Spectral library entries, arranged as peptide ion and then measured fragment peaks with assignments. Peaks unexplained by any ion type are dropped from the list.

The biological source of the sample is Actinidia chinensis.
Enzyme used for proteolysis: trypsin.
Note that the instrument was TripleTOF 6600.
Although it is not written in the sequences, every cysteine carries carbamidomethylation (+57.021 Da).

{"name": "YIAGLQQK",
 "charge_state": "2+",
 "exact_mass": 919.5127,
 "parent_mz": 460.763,
 "mz_values": [129.1028, 136.0758, 249.1597, 277.1542, 370.2104, 379.2324, 403.2337, 516.3136, 573.3351, 627.3446, 644.3719, 757.4635],
 "intensity_values": [2, 13, 57, 21, 2, 1, 2, 2, 10, 2, 100, 8],
 "ion": ["y1-H2O", "imm Y", "a2", "b2", "int(LQQ)", "y7++", "y3", "y4", "y5", "y6-NH3", "y6", "y7"]}
Estimated probability: 99%

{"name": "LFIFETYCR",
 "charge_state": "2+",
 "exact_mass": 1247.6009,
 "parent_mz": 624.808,
 "mz_values": [120.0823, 133.0431, 136.0767, 233.1656, 261.1597, 374.2500, 498.2134, 599.2588, 728.3054, 875.3655, 988.4518],
 "intensity_values": [45, 7, 7, 73, 100, 31, 10, 12, 32, 64, 46],
 "ion": ["imm F", "imm C(cam)", "imm Y", "a2", "b2", "b3", "y3", "y4", "y5", "y6", "y7"]}
Estimated probability: 99%